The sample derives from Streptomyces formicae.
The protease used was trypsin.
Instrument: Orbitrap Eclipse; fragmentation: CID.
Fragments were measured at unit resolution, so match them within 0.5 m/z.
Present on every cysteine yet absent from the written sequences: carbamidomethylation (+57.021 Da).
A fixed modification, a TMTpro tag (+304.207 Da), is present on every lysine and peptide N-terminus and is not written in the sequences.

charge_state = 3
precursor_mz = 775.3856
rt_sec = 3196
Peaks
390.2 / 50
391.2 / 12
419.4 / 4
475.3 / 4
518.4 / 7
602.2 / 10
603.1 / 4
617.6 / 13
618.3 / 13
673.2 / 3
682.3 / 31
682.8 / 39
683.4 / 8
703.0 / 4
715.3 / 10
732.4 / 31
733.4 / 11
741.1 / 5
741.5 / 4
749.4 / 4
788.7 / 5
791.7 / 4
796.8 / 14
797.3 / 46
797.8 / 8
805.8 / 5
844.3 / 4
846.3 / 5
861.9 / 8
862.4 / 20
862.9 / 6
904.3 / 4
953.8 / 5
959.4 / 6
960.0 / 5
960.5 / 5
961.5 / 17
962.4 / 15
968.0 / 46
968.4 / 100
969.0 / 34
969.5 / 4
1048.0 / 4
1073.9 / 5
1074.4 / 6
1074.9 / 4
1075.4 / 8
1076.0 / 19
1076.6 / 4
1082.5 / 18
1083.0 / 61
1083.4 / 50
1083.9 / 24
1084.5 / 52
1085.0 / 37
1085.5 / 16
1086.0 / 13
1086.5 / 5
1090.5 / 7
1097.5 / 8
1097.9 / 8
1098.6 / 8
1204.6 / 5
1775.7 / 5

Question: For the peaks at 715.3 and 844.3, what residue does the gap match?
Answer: The two peaks differ by 129.0; this matches glutamate (E), residue mass 129.0.

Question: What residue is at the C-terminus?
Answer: Arginine, R.

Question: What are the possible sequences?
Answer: NVVDNDEAYRELPDSQR - firm, 99%

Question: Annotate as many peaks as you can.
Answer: 968.4 b14++; 390.2 y3; 797.3 y13++; 682.8 y11++; 732.4 b4; 862.4 b12++; 1076.0 b16++; 961.5 b6; 617.6 b3 or y10++; 733.4 b4 isotope; 602.2 y5; 715.3 y6; 1090.5 b7; 518.4 b2; 953.8 y16++; 741.1 b10++; 844.3 y7; 904.3 y15++; 419.4 b1; 603.1 y5 isotope

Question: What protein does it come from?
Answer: histidine kinase (KY5_1430c, A0A291Q4I7), residues 122 to 138.

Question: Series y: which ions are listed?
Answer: y3, y5, y6, y7, y11, y13, y15 and y16.

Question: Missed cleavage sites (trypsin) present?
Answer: Uncut after R10; total 1.